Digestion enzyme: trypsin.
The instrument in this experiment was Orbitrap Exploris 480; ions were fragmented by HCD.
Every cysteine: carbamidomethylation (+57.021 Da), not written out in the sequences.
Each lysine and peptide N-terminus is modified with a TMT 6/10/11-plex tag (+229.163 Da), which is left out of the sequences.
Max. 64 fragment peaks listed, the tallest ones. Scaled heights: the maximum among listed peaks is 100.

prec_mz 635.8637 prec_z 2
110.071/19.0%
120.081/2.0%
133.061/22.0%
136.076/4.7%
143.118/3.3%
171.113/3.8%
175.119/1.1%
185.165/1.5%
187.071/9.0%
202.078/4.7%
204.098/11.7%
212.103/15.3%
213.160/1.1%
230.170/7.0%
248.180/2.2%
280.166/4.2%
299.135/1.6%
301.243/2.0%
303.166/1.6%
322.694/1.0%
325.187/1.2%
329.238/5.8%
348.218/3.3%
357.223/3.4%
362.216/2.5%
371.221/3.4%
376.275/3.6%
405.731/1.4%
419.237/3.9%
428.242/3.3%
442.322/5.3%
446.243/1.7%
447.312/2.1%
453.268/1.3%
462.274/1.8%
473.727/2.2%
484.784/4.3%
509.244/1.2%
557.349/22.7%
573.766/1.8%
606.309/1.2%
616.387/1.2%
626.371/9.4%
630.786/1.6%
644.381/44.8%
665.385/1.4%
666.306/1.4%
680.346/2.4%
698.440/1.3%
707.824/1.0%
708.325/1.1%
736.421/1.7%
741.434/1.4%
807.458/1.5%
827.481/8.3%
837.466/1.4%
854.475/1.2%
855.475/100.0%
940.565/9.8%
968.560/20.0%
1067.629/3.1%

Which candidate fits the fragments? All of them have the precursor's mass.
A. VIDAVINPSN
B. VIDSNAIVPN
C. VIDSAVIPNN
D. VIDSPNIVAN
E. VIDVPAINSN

Which one? D, VIDSPNIVAN. The b and y ions that match come to 4 for A, 5 for B, 5 for C, 11 for D and 4 for E.

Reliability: almost certain, 99%
Assigned peaks: 133.061 = y1 +N, 204.098 = y2 +A, 303.166 = y3 +V, 329.238 = b1 +V, 442.322 = b2 +I, 557.349 = b3 +D, 644.381 = b4 +S, 741.434 = b5 +P, 855.475 = b6 +N, 968.560 = b7 +I, 1067.629 = b8 +V, 187.071 = y2-17, 626.371 = b4-18, 837.466 = b6-18, 301.243 = a1, 616.387 = a4, 827.481 = a6, 940.565 = a7, 143.118 = internal VA-28, 171.113 = internal VA, 185.165 = internal IV-28, 212.103 = internal PN, 213.160 = internal IV, 299.135 = internal SPN, 325.187 = internal PNI, 230.170 = intact tag